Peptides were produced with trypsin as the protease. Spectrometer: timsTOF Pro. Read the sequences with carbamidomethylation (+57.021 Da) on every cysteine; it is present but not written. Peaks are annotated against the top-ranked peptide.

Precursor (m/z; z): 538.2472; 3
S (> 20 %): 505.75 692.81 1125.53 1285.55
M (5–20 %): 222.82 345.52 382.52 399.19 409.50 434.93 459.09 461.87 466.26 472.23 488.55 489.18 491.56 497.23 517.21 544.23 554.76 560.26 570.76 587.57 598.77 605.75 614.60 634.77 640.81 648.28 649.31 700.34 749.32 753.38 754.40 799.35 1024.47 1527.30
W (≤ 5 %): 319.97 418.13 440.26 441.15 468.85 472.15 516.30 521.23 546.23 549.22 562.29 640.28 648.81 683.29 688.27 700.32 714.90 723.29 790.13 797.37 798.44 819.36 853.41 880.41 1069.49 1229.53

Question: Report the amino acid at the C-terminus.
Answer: R, arginine.

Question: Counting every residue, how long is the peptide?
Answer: The peptide is 13 residues long.

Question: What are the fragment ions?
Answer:
700.32	y5
797.37	y6 +P
399.19	y6 2+
505.75	y8 2+ +GR
1125.53	y9 +D
1285.55	y10 +C
692.81	y11 2+ +V
605.75	b10 2+
546.23	y4-NH3
683.29	y5-NH3
497.23	y8-NH3 2+
489.18	int(CDGR)

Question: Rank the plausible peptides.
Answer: DLVCDGRPHCLDR, probability 0.99

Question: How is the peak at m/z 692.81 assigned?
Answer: Ion y11 2+ is the peak at m/z 692.81: the last 11 residues (VCDGRPHCLDR), charge 2+.

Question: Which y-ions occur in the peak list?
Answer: y5, y6, y8, y9, y10 and y11.